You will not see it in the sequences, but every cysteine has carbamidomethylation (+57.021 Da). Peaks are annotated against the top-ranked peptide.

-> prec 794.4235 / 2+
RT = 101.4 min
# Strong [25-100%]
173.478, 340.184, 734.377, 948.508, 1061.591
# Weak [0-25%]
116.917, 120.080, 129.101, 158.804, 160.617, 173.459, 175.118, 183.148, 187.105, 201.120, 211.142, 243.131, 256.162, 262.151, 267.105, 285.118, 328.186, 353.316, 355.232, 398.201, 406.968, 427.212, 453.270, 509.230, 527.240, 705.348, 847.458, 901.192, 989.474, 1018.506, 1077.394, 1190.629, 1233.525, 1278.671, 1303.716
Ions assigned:
175.12	y1
262.15	y2
734.38	y6
847.46	y7
948.51	y8
1061.59	y9
1190.63	y10
1303.72	y11
285.12	b3
398.20	b4
527.24	b5
267.11	b3-H2O
509.23	b5-H2O
183.15	internal PL-CO
187.11	internal VS
211.14	internal PL
243.13	internal LE
340.18	internal PLE
453.27	internal PLEI
120.08	imm F
Matches:
#1 [Carbamyl]-GSPLEITLPFEVSR - 75%
Neutral mass: 1586.832 Da

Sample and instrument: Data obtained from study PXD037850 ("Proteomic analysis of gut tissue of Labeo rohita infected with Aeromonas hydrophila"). Organism(s): Labeo rohita. Experimental condition: material: intestine tissue; treatment: vehicle (PBS injection); time: 48 hours post infection. Proteins were cut into peptides with trypsin. Spectra were recorded on Orbitrap Fusion using HCD fragmentation.